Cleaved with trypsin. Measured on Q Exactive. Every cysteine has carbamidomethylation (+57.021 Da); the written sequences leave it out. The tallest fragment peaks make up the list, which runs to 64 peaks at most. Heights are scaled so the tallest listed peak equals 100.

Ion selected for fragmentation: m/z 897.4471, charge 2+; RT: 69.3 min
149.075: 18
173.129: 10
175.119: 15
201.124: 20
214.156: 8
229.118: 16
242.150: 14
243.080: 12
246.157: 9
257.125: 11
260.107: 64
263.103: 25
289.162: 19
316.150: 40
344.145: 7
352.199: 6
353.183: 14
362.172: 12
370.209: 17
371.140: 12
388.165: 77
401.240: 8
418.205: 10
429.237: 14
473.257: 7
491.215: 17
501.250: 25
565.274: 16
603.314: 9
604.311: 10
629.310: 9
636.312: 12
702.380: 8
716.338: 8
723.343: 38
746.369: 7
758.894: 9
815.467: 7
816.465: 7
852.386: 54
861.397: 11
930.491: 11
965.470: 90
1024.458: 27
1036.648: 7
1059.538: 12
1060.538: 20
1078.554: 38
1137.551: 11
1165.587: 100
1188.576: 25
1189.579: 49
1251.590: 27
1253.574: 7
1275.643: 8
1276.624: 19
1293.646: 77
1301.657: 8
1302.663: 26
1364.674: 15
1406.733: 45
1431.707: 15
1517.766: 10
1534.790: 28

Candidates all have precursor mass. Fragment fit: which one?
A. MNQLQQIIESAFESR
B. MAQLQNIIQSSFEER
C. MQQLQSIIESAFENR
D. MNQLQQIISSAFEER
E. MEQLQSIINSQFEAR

Option C. b and y ion matches: 1 for A, 1 for B, 18 for C, 1 for D and 2 for E.

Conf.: 99%
Identified fragments: 173.13 int(SI-CO), 175.12 y1, 201.12 int(SI), 214.16 int(QL-CO), 242.15 int(QL), 243.08 b2-NH3, 257.13 int(QQ), 260.11 b2, 289.16 y2, 370.21 int(QQL), 371.14 b3-NH3, 388.17 b3, 418.21 y3, 473.26 a4, 501.25 b4, 565.27 y4, 629.31 b5, 636.31 y5, 716.34 b6, 723.34 y6, 758.89 y13-H2O++, 852.39 y7, 965.47 y8, 1060.54 y9-H2O, 1078.55 y9, 1165.59 y10, 1275.64 y11-H2O, 1276.62 y11-NH3, 1293.65 y11, 1406.73 y12, 1517.77 y13-NH3, 1534.79 y13
Likely also present: FDVEIEEDLVEEVAR, charge 2, m/z 896.44; its peaks: 246.16 y2, 263.10 b2, 362.17 b3, 491.22 b4, 603.31 y5, 702.38 y6, 815.47 y7, 930.49 y8, 1059.54 y9, 1188.58 y10, 1189.58 b10, 1301.66 y11